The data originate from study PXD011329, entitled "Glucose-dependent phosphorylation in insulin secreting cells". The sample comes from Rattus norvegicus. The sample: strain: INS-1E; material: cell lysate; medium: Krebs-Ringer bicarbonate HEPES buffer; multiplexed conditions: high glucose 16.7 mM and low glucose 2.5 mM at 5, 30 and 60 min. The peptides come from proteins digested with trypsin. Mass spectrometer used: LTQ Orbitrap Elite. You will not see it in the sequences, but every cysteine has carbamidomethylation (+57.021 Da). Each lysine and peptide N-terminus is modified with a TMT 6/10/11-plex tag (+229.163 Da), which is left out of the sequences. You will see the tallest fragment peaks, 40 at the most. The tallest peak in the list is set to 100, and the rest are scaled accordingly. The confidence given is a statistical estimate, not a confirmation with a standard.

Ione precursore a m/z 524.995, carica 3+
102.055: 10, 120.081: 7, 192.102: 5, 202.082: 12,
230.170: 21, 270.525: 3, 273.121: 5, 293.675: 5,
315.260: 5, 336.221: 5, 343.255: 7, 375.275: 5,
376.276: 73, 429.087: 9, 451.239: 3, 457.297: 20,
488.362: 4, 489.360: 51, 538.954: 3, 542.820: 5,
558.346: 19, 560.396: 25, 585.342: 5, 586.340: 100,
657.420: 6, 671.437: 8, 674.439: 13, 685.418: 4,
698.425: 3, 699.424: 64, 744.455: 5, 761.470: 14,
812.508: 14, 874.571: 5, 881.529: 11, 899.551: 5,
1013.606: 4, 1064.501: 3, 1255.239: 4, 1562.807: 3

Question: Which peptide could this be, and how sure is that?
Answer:
#1 INEILSNALK | 0.99

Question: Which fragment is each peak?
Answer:
* 102.06 = imm E
* 202.08 = internal SN
* 230.17 = intact tag
* 273.12 = internal SNA
* 315.26 = a1
* 343.26 = b1
* 376.28 = y1
* 457.30 = b2
* 489.36 = y2
* 558.35 = a3
* 560.40 = y3
* 586.34 = b3
* 674.44 = y4
* 699.42 = b4
* 761.47 = y5
* 812.51 = b5
* 881.53 = b6-18

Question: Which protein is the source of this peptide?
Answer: Heterogeneous nuclear ribonucleoprotein M (Hnrnpm, Q62826), residues 332 to 341 (other genes whose proteins hold it: 1).

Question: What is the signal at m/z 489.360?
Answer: m/z 489.360 is y2: the last 2 residues (LK), charge 1+.